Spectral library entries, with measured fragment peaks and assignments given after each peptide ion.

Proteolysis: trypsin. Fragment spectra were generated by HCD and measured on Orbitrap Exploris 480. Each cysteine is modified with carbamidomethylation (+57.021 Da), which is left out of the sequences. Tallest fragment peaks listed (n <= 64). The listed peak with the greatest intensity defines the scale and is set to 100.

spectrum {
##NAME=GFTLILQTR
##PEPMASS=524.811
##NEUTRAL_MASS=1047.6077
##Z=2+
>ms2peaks
844.526 | 6 y7
767.414 | 2
743.479 | 9 y6
630.391 | 16 y5
540.291 | 1
517.307 | 13 y4
461.275 | 10
426.205 | 10
425.264 | 4
404.228 | 3 y3
401.217 | 2 b4-H2O
373.224 | 4
362.207 | 3
360.194 | 18
314.214 | 1
306.146 | 5 b3
296.198 | 3
288.135 | 5 b3-H2O
279.170 | 10
268.200 | 3
261.126 | 8
247.111 | 100
247.084 | 2
233.131 | 11
230.084 | 22
228.995 | 3
228.964 | 3
215.140 | 2
205.097 | 5 b2
199.182 | 2
197.129 | 2
187.145 | 3
183.113 | 8
177.103 | 8 a2
175.120 | 3 y1
169.133 | 2
166.086 | 82
166.072 | 1
155.118 | 8
147.113 | 2
129.102 | 1
120.081 | 8 imm F
}
Est. probability: 99%

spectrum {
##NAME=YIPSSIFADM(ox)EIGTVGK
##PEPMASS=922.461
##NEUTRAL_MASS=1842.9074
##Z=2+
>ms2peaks
1567.768 | 33 y15
1503.768 | 26 y15-CH4SO
1470.716 | 20 y14
1406.718 | 12 y14-CH4SO
1384.669 | 9
1383.682 | 24 y13
1365.657 | 7
1319.686 | 14 y13-CH4SO
1296.647 | 16 y12
1247.564 | 9
1232.650 | 11 y12-CH4SO
1183.565 | 100 y11
1165.557 | 8 y11-H2O
1119.567 | 56 y11-CH4SO
1107.500 | 10
1036.497 | 67 y10
994.420 | 13
972.497 | 30 y10-CH4SO
965.459 | 36 y9
962.425 | 7
937.441 | 8
905.464 | 9
904.454 | 8
901.463 | 19 y9-CH4SO
889.948 | 12
850.434 | 22 y8
786.436 | 12 y8-CH4SO
784.388 | 43 y15++
775.381 | 7 y15-H2O++
752.387 | 17 y15-CH4SO++
723.293 | 7
718.338 | 14
703.401 | 11 y7
603.316 | 8 internal PSSIFA
592.289 | 9 y11++
574.355 | 23 y6
532.275 | 14 internal PSSIF
514.266 | 8
504.282 | 14
461.272 | 51 y5
404.251 | 12 y4
385.208 | 32 internal IPSS
367.197 | 40
357.213 | 36
339.203 | 17
303.203 | 20 y3
277.154 | 19 b2
272.124 | 59 internal PSS
254.113 | 78 internal PSS-H2O
249.159 | 100 a2
236.103 | 10
228.980 | 8
204.134 | 54 y2
201.123 | 8 internal SI
186.124 | 7 y2-H2O
185.092 | 37 internal PS
173.128 | 10 internal SI-CO
167.081 | 12 internal PS-H2O
157.097 | 29 internal VG
147.113 | 14 y1
136.076 | 87 imm Y
130.086 | 7 y1-NH3
129.102 | 19 y1-H2O
120.081 | 16 imm F
}
Est. probability: 99%

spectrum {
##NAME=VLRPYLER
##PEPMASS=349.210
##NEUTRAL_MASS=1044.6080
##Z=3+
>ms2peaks
790.447 | 1
772.432 | 5
744.431 | 3
677.361 | 30 y5
660.339 | 2 y5-NH3
659.362 | 2
643.395 | 2
629.378 | 2 b5
615.400 | 2
601.378 | 2 a5
580.316 | 5
530.311 | 3 internal LRPY
515.329 | 2
502.314 | 2
474.192 | 2
473.777 | 100 y7++
473.709 | 2
465.264 | 2 y7-NH3++
444.255 | 1
418.249 | 2
417.236 | 29 y6++
409.219 | 1
408.723 | 4 y6-NH3++
374.208 | 1 internal PYL
369.261 | 1 b3
339.184 | 6 y5++
304.162 | 5 y2
301.196 | 4
287.135 | 1 y2-NH3
271.191 | 1
270.191 | 6 internal LR
269.125 | 2
261.124 | 1 internal PY
253.166 | 21
243.134 | 1 internal LE
233.128 | 1 internal PY-CO
228.981 | 4
209.126 | 1 y3++
207.113 | 1
186.126 | 1
185.164 | 4 a2
185.103 | 2
175.119 | 18 y1
158.093 | 2 y1-NH3
157.134 | 2
157.109 | 2 y1-H2O
154.062 | 1
136.076 | 2 imm Y
}
Est. probability: 99%